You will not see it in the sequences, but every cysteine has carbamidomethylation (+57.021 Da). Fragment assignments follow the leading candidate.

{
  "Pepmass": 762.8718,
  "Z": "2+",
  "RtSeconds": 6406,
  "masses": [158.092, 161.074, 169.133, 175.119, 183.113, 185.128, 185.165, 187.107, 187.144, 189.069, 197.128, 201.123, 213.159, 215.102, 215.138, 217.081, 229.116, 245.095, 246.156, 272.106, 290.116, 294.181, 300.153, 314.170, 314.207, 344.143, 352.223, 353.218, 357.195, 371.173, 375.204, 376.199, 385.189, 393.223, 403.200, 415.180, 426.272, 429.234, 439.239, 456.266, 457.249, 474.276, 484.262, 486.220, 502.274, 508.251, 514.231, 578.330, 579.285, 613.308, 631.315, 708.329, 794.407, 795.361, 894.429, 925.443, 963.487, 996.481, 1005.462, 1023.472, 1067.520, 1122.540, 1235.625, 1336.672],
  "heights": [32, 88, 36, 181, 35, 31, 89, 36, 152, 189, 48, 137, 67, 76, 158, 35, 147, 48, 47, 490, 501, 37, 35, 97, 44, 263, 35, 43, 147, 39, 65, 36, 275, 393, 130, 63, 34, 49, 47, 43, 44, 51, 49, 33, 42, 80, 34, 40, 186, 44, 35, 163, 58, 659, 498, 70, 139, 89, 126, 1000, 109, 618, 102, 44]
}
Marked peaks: y1-NH3 (158.092), a2 (161.074), y1 (175.119), internal LV-CO (185.165), internal VS (187.107), internal TL-CO (187.144), b2 (189.069), internal TL-H2O (197.128), internal LV (213.159), internal TL (215.138), internal SE (217.081), y2 (246.156), b3-H2O (272.106), b3 (290.116), internal TLV (314.207), a4 (375.204), y3-NH3 (376.199), b4-H2O (385.189), y3 (393.223), b4 (403.200), a5 (474.276), b5-H2O (484.262), b5 (502.274), y4 (508.251), y5 (579.285), b6 (631.315), y6 (708.329), y7 (795.361), y8 (894.429), y9-H2O (1005.462), y9 (1023.472), y10 (1122.540), y11 (1235.625), y12 (1336.672)
Best hit: GMTLVEVSEADFAR
Confidence: firm, 99%
Calculated mass: 1523.7290 Da
Mass error: +0.0 ppm
Backbone bonds with an ion: 12 of 13
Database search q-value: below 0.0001
Protein match: TRAP transporter, periplasmic protein (SPO1112, Q5LUE2)
Protein positions: 292-305
Species: Ruegeria pomeroyi
Order taken from the database: G1-M2
Likely also present: LDDIAAMSEGNLFK/2 at m/z 762.37, with b2 (229.116), y2 (294.181), b3 (344.143), y5 (578.330), y7 (794.407), y8 (925.443), y9 (996.481), y10 (1067.520)

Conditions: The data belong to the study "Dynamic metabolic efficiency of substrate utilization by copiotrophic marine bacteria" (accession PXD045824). The study covers Alteromonas macleodii and Ruegeria pomeroyi DSS-3. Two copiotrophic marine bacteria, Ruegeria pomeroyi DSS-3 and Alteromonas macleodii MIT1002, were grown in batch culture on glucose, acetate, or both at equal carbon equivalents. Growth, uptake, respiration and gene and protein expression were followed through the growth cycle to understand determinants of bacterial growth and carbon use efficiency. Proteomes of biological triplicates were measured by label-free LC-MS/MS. Recorded for this sample: strain: DSS-3; material: cells; medium: acetate. Proteins were digested with trypsin. Data were collected on Orbitrap Fusion.